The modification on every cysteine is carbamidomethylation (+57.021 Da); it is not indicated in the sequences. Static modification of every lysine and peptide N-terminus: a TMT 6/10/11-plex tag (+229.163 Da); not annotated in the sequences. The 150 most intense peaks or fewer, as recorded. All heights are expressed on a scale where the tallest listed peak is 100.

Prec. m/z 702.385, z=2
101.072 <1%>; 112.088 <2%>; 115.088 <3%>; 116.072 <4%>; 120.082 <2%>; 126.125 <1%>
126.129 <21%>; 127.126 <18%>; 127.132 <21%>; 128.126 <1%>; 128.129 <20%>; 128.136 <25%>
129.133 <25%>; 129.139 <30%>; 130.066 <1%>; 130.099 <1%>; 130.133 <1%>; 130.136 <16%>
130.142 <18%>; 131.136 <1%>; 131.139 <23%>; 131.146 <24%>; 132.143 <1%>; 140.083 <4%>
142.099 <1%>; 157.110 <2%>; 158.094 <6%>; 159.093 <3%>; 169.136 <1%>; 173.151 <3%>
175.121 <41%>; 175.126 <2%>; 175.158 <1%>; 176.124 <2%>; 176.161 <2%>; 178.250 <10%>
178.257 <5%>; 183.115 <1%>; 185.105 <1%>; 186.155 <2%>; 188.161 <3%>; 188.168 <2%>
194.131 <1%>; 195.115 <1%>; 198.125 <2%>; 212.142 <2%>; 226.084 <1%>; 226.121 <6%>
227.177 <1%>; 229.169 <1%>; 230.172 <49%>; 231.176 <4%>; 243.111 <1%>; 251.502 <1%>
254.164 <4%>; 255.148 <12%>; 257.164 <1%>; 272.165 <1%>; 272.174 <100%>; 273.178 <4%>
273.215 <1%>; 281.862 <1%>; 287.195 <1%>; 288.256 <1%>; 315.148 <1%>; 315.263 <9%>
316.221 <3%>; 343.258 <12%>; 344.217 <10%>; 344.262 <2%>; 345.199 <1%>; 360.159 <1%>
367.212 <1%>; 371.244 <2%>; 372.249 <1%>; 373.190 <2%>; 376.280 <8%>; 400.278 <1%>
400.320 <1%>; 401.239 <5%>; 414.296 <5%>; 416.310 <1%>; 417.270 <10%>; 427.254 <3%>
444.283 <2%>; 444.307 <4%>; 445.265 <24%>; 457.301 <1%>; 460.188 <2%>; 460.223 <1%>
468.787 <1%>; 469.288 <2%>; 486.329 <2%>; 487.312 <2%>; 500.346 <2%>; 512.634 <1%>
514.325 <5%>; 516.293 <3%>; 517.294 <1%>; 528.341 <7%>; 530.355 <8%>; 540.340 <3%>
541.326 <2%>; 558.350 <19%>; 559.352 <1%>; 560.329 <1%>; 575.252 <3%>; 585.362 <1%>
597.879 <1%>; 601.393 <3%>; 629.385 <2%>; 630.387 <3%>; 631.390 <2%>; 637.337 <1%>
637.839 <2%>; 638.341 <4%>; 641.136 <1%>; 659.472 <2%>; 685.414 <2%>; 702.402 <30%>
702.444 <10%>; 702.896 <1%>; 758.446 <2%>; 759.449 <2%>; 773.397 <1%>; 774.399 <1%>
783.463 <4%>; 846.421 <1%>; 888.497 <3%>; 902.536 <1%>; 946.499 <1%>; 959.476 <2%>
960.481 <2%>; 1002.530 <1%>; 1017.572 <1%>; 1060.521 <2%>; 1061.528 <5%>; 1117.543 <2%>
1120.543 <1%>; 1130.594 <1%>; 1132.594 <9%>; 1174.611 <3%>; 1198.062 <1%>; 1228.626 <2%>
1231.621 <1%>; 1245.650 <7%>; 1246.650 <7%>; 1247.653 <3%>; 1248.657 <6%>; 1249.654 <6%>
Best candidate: NTLPQFSDPR (prob. 99%)
Monoisotopic mass: 1402.7408 Da
Explained intensity: 68%
Bonds covered: 7 of 9
Protein match: Extracellular solute-binding protein family 5 (Dhaf_3016, B8FZX8)
Location: 300-309
Observed mass: 1402.755 Da
Cleavage: one end was not made by the enzyme
Peak annotations: 101.072 = immonium Q | 112.088 = immonium R-17 | 120.082 = immonium F | 126.125 = tag reporter | 126.129 = tag reporter | 127.126 = tag reporter | 127.132 = tag reporter | 128.126 = tag reporter | 128.129 = tag reporter | 128.136 = tag reporter | 129.133 = tag reporter | 129.139 = tag reporter | 130.133 = tag reporter | 130.136 = tag reporter | 130.142 = tag reporter | 131.136 = tag reporter | 131.139 = tag reporter | 131.146 = tag reporter | 132.143 = tag reporter isotope | 157.110 = y1-18 | 158.094 = y1-17 | 175.121 = y1 | 176.124 = y1 isotope | 198.125 = internal PQ-28 | 226.121 = internal PQ | 230.172 = cleaved tag | 231.176 = cleaved tag isotope | 254.164 = y2-18 | 255.148 = y2-17 | 272.174 = y2 | 273.178 = y2 isotope | 316.221 = a1 | 344.217 = b1 | 373.190 = internal PQF | 417.270 = a2 | 427.254 = b2-18 | 445.265 = b2 | 460.223 = internal PQFS | 530.355 = a3 | 540.340 = b3-18 | 541.326 = b3-17 | 558.350 = b3 | 559.352 = b3 isotope | 575.252 = internal PQFSD | 783.463 = b5 | 846.421 = y7 | 1017.572 = b7 | 1132.594 = b8

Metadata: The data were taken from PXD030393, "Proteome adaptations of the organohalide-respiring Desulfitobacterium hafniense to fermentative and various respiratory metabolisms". Sampled organism(s): Desulfitobacterium hafniense DCB-2. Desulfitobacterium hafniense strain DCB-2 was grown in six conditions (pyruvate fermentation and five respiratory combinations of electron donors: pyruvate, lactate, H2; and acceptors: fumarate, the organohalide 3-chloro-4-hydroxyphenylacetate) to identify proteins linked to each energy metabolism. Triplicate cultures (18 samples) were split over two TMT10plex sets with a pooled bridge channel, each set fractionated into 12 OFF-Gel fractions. Sample conditions: strain: DCB-2; material: cells; extract: OFF-Gel peptide fraction; fraction: 06. Peptides were generated by digestion with trypsin. The instrument was Orbitrap Fusion Lumos, and the fragmentation method was HCD.